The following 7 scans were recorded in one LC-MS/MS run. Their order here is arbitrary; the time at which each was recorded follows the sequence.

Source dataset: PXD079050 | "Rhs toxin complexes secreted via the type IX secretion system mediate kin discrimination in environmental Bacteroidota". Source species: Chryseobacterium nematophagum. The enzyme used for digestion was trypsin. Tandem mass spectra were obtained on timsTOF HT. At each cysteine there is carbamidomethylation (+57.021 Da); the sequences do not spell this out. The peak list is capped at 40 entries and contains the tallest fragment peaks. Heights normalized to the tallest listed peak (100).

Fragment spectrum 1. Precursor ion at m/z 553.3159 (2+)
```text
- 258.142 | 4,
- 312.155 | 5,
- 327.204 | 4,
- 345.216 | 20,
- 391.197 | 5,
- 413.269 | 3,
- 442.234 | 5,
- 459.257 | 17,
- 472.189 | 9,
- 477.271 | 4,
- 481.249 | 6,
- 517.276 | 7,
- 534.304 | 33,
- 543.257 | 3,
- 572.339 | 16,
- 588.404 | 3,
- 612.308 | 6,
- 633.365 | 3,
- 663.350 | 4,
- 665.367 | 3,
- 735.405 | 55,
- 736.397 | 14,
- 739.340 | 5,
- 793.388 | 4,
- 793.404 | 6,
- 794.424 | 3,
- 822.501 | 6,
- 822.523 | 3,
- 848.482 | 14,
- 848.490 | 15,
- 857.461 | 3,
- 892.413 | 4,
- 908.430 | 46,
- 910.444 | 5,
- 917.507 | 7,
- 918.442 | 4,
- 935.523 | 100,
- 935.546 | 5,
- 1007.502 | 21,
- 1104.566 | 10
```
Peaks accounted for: y8 (935.523); y6 (735.405); y3 (345.216); y4 (459.257); y5 (572.339); y7 (848.490); y8-H2O (917.507); int YLN (391.197); y4-NH3 (442.234); y3-H2O (327.204); int SIYL (477.271); b3 (258.142)
Match: AVSIYLNPTK
Estimated probability: 0.99
RT: 33.8 min

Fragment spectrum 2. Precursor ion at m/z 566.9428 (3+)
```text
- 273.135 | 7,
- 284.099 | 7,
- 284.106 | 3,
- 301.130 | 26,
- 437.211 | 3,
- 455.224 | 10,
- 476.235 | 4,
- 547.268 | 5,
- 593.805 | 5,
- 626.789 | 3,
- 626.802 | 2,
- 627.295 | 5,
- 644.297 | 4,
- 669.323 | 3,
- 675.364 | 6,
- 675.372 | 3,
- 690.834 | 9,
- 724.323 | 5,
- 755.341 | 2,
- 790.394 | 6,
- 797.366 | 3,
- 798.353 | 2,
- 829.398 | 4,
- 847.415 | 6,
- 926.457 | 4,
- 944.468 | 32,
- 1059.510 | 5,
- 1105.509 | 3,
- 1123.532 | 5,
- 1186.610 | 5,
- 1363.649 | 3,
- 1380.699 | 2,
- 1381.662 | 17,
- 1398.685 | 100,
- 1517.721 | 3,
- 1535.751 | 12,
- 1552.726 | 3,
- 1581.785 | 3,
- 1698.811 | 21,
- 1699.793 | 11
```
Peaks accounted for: y13 (1398.685); y9 (944.468); b2 (301.130); p (1698.811); y13-NH3 (1381.662); y14 (1535.751); int PDKN (455.224); y13-H2O^2 (690.834); a2 (273.135); y6 (675.364); y7 (790.394); y8 (847.415); y11 (1186.610); y5 (547.268); y11^2 (593.805); y9-H2O (926.457); y4 (476.235); y8-H2O (829.398); y14-H2O (1517.721); b14 (1552.726); b6 (755.341); y13-H2O (1380.699)
Match: YHPDKNPGDKAAEEK
Estimated probability: 0.99
RT: 16.0 min

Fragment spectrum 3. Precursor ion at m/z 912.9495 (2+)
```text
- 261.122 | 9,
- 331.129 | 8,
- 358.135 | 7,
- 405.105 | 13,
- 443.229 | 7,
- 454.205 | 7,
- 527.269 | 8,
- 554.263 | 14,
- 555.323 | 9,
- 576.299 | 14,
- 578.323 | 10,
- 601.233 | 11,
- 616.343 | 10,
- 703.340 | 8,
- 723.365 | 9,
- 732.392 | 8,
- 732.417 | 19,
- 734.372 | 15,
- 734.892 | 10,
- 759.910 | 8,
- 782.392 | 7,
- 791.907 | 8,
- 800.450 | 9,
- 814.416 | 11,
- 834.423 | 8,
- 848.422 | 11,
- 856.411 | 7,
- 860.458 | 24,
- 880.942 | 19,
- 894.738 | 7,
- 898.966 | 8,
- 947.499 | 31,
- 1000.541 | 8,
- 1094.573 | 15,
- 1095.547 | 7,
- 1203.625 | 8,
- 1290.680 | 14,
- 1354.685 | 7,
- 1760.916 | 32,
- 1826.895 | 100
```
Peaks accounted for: y9 (947.499); y8 (860.458); y13^2 (734.372); y10 (1094.573); y12-CH4SO (1290.680); y5 (576.299); b6-NH3 (601.233); y14^2 (791.907); y7 (732.392); y12 (1354.685); b4 (358.135)
Match: AGNDIM(+15.99)LFSQGVSEGKR
Estimated probability: 0.99
RT: 33.3 min

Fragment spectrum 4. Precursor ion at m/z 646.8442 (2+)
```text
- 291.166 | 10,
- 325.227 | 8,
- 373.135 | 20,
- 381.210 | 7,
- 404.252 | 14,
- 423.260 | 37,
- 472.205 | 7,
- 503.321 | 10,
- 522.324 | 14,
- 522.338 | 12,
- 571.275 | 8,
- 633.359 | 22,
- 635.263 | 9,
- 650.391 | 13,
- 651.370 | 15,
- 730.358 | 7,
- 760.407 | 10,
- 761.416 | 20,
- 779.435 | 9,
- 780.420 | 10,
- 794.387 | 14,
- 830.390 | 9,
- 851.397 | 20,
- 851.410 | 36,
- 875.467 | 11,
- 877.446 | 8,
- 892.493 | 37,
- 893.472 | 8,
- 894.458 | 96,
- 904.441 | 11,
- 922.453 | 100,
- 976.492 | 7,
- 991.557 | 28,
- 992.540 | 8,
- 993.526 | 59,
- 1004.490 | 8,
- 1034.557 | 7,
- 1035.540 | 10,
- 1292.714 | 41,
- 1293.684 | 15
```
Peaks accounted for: y9 (922.453); y8 (851.410); y4 (404.252); y7 (794.387); y9-H2O (904.441); y5 (503.321); y3 (291.166); y10 (1035.540)
Match: VGTIAGCMVLSGK
Estimated probability: 0.99
Likely co-fragmented peptide: EGIVNQQVYLK, charge 2, m/z 645.86; its peaks: y3 (423.260); y5 (650.391); y7 (892.493); y8 (991.557)
RT: 36.9 min

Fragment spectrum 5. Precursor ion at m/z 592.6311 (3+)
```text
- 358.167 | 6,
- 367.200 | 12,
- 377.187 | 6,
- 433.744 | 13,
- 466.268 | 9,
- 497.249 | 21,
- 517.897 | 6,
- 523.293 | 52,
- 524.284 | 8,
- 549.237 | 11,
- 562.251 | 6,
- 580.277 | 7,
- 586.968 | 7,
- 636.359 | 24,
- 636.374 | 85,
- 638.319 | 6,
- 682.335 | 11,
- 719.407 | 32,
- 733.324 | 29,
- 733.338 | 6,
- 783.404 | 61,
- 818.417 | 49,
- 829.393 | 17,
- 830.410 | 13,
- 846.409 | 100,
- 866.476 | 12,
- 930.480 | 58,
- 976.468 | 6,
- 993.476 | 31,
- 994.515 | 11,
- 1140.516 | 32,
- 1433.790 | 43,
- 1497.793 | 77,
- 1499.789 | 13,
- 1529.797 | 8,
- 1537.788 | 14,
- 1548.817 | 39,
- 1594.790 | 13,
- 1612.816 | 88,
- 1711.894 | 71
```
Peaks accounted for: b7 (846.409); y14 (1612.816); y6 (636.374); y13 (1497.793); y7 (783.404); y8 (930.480); y5 (523.293); a7 (818.417); y13-CH4SO (1433.790); y14-CH4SO (1548.817); b9 (1140.516); y7-CH4SO (719.407); b8 (993.476); b6 (733.324); b8^2 (497.249); b7-NH3 (829.393); y14-H2O (1594.790); y8-CH4SO (866.476); y3 (367.200); b4 (549.237); y4 (466.268); b8-NH3 (976.468); b9-NH3^2 (562.251); b6-H2O^2 (358.167)
Match: YDNRPSLFM(+15.99)LGVGYK
Estimated probability: 0.99
RT: 43.0 min

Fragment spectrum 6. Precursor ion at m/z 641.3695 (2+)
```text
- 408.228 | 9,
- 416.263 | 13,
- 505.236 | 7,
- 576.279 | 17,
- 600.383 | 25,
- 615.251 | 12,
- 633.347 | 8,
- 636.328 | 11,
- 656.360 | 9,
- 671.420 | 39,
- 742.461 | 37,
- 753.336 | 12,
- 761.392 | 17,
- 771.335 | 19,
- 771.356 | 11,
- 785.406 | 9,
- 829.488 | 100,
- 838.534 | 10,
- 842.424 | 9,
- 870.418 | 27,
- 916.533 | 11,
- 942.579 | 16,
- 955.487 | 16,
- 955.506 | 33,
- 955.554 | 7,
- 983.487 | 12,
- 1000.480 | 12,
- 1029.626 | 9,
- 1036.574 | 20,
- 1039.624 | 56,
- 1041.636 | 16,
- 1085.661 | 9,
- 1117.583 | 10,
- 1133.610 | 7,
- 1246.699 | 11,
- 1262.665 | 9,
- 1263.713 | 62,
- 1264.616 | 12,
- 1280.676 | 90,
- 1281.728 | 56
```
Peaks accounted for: y8 (829.488); p (1281.728); y10 (1039.624); y6 (671.420); y7 (742.461); y5 (600.383); y9 (942.579); y3 (416.263)
Match: QNPISAAALLQR
Estimated probability: 0.99
RT: 41.3 min

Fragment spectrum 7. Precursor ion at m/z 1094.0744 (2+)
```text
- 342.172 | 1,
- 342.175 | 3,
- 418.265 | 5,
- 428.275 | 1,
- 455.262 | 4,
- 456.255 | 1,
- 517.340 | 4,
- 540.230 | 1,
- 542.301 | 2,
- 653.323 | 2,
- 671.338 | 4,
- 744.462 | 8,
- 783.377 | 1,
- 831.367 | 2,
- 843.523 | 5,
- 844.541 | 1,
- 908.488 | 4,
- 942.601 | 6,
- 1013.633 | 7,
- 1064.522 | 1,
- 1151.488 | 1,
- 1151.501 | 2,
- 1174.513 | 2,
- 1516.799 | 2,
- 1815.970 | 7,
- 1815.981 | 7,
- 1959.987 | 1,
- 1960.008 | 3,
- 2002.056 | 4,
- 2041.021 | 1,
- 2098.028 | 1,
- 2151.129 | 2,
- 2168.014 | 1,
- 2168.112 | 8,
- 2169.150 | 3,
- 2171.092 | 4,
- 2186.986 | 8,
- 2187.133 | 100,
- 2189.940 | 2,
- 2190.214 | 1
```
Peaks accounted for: p (2187.133); y7 (744.462); y10 (1013.633); y9 (942.601); y8 (843.523); y4 (418.265); b4 (455.262); b6 (671.338); y5 (517.340); b3 (342.175); y18 (1960.008); b10 (1174.513); b7 (831.367); y14 (1516.799); b6-H2O (653.323); b5 (542.301); b19 (2041.021)
Match: VQNISECDDIAVVNLVLGTK
Estimated probability: 0.99
RT: 59.0 min